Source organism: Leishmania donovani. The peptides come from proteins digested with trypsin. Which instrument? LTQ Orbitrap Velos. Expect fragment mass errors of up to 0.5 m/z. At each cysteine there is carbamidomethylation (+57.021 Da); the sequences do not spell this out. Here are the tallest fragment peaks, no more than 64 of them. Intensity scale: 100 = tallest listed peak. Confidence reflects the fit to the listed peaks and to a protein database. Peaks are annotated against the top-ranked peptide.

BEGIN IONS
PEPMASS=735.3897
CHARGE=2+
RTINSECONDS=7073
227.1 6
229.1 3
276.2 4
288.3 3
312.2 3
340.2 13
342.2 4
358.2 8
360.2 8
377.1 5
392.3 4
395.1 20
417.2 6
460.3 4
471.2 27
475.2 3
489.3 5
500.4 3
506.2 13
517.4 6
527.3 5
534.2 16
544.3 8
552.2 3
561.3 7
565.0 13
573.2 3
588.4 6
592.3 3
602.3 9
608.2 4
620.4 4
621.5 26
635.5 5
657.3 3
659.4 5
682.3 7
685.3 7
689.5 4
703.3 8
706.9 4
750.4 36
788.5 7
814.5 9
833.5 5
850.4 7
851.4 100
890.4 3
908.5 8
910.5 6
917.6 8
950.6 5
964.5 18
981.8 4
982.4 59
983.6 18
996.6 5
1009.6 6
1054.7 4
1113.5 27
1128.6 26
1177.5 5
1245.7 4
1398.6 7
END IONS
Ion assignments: 288.3 -> y2, 517.4 -> y4, 588.4 -> y5, 659.4 -> y6, 788.5 -> y7, 395.1 -> y7++, 917.6 -> y8, 1128.6 -> y10, 565.0 -> y10++, 621.5 -> y11++, 229.1 -> b2, 342.2 -> b3, 682.3 -> b6, 1054.7 -> b10, 500.4 -> y4-NH3
Likeliest peptide: DLLPNEEAATQLR (prob. 0.99)
PTMs: none
Chemical formula: C62H104N18O23
Intensity explained: 21%
Bond coverage: 9 of 12
Residues the ladder does not order: D1-L2, P4-N5, L12-R13